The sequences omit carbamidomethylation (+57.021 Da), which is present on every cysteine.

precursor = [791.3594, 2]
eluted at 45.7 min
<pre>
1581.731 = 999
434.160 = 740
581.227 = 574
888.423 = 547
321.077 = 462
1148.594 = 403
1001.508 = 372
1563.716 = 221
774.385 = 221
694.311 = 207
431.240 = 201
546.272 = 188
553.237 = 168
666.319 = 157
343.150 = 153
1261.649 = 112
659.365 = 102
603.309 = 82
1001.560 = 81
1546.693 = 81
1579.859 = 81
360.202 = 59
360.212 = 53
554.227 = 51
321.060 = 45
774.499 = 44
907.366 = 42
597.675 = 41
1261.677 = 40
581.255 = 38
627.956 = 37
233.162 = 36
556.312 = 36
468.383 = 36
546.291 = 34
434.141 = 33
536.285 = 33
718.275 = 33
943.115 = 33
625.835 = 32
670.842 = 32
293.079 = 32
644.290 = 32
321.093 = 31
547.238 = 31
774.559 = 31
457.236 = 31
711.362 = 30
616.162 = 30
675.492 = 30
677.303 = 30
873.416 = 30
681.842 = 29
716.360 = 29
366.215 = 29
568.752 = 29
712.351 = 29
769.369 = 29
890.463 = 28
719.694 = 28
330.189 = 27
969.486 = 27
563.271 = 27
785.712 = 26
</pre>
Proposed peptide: CCLFINDLDAGAGR 99%
Modifications: only the fixed ones | Elemental formula: C65H104N20O22S2 | Precursor error: -2.1 ppm | Matched intensity: 64% | Bonds covered: 9 of 13 | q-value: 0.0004 | Observed mass: 1580.704 Da
Labelled peaks:
293.079	a(2)
360.202	y(4)
431.240	y(5)
434.160	b(3)
546.272	y(6)
581.227	b(4)
666.319	a(5)
694.311	b(5)
711.362	y(13)²⁺
774.385	y(8)
888.423	y(9)
1001.508	y(10)
1148.594	y(11)
1261.649	y(12)
1581.731	p

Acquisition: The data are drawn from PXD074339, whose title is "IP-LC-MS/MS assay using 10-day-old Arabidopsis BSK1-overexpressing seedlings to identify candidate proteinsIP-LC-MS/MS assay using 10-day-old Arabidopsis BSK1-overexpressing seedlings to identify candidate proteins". The sample was sourced from Arabidopsis thaliana. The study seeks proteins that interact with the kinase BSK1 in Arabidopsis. Sample details: material: seedlings; time: 10 days; extract: anti-GFP immunoprecipitation. Proteins were digested with trypsin. Mass spectrometer: timsTOF Pro. Fragmentation method: CID.